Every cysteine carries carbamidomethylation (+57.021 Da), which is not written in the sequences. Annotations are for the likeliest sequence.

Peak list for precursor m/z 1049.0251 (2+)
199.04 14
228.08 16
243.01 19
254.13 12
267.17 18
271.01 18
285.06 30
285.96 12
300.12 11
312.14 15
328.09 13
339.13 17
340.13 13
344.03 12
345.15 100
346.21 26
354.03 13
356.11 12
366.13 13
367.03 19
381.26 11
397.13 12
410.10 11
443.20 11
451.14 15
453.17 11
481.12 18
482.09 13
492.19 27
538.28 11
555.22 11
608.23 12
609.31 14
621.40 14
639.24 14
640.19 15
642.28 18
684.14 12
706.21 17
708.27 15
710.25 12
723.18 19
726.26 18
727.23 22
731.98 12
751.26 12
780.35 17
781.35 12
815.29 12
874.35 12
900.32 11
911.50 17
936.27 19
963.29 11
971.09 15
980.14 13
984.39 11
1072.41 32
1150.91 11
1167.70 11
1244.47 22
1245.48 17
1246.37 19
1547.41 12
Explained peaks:
b2	228.08
b3	285.06
y3-17	328.09
y3	345.15
a4	356.11
b4-18	366.13
b4-17	367.03
b5-17	481.12
y4	492.19
b7-18	608.23
b7-17	609.31
y5	639.24
y6-18	708.27
b8-17	723.18
y6	726.26
y10	1072.41
y12	1244.47
y12 13C	1245.48
Match: INGVNAGNLGDGAAFSFFPTK, probability 85%
Modified residues: none; Elemental formula: C95H141N25O29; Explained intensity: 39%; Bond coverage: 8 of 20; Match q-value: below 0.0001; From protein: DegT/DnrJ/EryC1/StrS aminotransferase (Tery_4955, Q10V55); Observed mass: 2096.036 Da; Residues the ladder does not order: I1-N2, V4-L9, G10-D11, G12-F15, P19-K21

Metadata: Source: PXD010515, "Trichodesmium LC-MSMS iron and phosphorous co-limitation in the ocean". Sample origin: Trichodesmium erythraeum IMS101. Experimental condition: strain: IMS101. Protease: trypsin. Instrument of acquisition: Orbitrap Fusion. Fragments were measured at unit resolution, so match them within 0.5 m/z.